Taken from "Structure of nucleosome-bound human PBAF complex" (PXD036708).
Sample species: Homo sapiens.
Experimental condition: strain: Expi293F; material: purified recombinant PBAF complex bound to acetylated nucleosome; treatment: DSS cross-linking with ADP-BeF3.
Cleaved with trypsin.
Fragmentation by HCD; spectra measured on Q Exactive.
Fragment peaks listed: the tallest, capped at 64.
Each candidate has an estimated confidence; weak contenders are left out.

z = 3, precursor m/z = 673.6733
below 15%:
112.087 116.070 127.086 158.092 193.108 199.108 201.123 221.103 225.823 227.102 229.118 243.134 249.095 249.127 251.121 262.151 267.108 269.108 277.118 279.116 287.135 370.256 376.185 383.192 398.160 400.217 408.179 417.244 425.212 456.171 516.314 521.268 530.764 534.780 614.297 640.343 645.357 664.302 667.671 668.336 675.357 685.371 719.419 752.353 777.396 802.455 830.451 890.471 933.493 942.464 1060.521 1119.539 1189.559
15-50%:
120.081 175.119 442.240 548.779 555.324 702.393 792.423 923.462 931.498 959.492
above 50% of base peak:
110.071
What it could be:
- (cam)-RLDLFQEHMFEVLER	likely
- RLD(cam)LFQEHMFEVLER	long shot
Peak assignments under the best match:
mz,ion
175.12,y1
417.24,y3
516.31,y4
645.36,y5
792.42,y6
923.46,y7
1060.52,y8
530.76,y8^2+
1189.56,y9
442.24,b3
555.32,b4
702.39,b5
830.45,b6
959.49,b7
548.78,b8^2+
614.30,b9^2+
752.35,b11^2+
158.09,y1-NH3
287.14,y2-NH3
400.22,y3-NH3
425.21,b3-NH3
685.37,b5-NH3
942.46,b7-NH3
802.46,a6
931.50,a7
667.67,precursor-H2O^3+
201.12,int LD-CO
229.12,int LD
243.13,int LE
251.12,int MF-CO
267.11,int EH
269.11,int HM
277.12,int FE
279.12,int MF
376.19,int DLF
110.07,Imm-H
112.09,Imm-R-NH3
120.08,Imm-F